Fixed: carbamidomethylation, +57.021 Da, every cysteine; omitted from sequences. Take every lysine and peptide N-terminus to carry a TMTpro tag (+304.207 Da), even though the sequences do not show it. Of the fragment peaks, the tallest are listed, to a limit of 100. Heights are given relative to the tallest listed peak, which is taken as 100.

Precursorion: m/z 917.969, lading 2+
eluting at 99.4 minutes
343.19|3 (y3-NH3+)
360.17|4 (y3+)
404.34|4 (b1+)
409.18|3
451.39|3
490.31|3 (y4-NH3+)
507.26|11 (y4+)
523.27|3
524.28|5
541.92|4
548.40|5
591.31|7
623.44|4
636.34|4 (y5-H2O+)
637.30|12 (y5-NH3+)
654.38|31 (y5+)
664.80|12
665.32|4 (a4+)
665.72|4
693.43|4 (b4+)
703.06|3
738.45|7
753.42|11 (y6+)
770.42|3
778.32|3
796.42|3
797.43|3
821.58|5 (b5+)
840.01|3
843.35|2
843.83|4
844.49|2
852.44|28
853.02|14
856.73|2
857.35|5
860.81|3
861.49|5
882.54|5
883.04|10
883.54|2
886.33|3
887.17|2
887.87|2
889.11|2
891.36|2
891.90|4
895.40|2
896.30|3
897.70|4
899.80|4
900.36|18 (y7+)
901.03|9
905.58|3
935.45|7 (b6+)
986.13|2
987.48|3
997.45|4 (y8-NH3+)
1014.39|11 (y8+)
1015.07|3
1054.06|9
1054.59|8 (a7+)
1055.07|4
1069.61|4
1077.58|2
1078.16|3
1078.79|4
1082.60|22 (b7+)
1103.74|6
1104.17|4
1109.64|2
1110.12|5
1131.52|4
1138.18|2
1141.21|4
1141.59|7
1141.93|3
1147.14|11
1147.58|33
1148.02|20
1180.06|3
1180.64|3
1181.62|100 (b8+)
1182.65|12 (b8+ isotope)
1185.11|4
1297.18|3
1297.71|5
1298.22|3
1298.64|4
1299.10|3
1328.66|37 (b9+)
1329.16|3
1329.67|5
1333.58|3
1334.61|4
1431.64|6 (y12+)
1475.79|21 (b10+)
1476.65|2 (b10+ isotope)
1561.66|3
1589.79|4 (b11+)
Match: VSSDQNFVFFNNL
Assignment confidence: very high
Other contenders: none found
Molecular formula: C78[13C]7H124N18[15N]2O25
Cleavages seen: 9 of 12
Protein match: Tellurium resistance protein TerD (KY5_2444c, A0A291Q782)
Location: 54-66
Protein's organism: Streptomyces formicae
Neutral mass: 1833.923 Da
Termini: one end was not made by the enzyme

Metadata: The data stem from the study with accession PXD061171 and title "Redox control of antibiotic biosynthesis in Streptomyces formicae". Sample from Streptomyces formicae. Experimental condition: material: whole-cell biomass; medium: SFM agar; time: 5 days growth. Digestion enzyme: trypsin. The instrument in this experiment was Orbitrap Eclipse; ions were fragmented by CID. Fragment m/z values are accurate only to about 0.5.